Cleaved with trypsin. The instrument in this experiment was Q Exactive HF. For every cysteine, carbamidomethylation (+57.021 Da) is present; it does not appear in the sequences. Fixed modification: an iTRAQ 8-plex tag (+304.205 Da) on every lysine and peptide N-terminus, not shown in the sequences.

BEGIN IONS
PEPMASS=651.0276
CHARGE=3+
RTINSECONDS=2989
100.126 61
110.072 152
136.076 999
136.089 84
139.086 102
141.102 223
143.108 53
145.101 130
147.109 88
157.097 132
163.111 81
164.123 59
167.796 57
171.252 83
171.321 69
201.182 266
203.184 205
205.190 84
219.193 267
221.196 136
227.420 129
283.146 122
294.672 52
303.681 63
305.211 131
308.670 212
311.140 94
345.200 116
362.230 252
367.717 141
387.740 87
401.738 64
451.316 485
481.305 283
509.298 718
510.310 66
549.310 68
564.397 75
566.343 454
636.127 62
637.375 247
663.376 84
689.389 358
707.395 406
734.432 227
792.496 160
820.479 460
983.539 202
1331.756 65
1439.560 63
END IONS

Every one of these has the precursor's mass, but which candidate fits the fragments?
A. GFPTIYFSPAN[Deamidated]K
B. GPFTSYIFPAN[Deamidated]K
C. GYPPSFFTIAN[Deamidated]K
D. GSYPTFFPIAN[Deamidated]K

A, sequence GFPTIYFSPAN[Deamidated]K. Series b and y, matched ions: 10 for A, 7 for B, 4 for C and 4 for D.

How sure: 0.99
Annotation: 136.08 [imm(Y)], 305.21 [whole tag], 362.23 [b1], 367.72 [y4++], 451.32 [y1], 481.31 [a2], 509.30 [b2], 549.31 [y2-NH3], 566.34 [y2], 637.38 [y3], 689.39 [b4-H2O], 707.40 [b4], 734.43 [y4], 820.48 [b5], 983.54 [b6]